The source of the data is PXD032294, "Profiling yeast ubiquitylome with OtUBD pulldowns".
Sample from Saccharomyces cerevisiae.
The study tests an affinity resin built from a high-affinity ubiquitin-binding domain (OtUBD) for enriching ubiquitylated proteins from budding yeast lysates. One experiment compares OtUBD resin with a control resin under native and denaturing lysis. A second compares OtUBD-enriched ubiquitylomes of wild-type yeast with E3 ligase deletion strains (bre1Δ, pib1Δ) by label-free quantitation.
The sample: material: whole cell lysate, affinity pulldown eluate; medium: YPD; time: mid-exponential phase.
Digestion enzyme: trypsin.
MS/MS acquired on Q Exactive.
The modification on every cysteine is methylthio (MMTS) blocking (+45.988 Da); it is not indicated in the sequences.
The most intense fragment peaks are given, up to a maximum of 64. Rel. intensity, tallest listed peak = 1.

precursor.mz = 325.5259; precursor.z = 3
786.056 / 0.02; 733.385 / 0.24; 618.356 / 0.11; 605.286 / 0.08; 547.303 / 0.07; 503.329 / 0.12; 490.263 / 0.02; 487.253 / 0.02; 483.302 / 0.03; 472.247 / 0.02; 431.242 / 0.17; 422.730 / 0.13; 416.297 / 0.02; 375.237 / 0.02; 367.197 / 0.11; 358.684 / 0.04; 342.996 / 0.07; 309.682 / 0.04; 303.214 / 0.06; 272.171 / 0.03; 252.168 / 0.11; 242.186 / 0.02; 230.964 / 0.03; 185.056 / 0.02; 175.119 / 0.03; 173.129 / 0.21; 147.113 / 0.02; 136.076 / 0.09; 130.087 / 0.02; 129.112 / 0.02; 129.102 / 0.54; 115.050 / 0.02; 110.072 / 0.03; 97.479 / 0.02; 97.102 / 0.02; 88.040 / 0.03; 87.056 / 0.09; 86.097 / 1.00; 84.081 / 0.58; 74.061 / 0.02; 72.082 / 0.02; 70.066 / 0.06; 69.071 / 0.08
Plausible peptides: {"IKDDSLRK": 0.99}
Calculated mass: 973.5556 Da
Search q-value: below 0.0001
Source protein: Protein phosphatase PP2A regulatory subunit A (TPD3, P31383)
Protein positions: 185-192
Organism: Saccharomyces cerevisiae
Identified fragments: [(147.113, "y1"), (74.061, "y1++"), (303.214, "y2"), (416.297, "y3"), (503.329, "y4"), (252.168, "y4++"), (618.356, "y5"), (309.682, "y5++"), (733.385, "y6"), (367.197, "y6++"), (431.242, "y7++"), (242.186, "b2"), (129.102, "y1-H2O"), (130.087, "y1-NH3"), (358.684, "y6-NH3++"), (422.730, "y7-NH3++"), (84.081, "K-NH3 immonium"), (86.097, "L/I immonium"), (88.040, "D immonium"), (129.112, "R immonium")]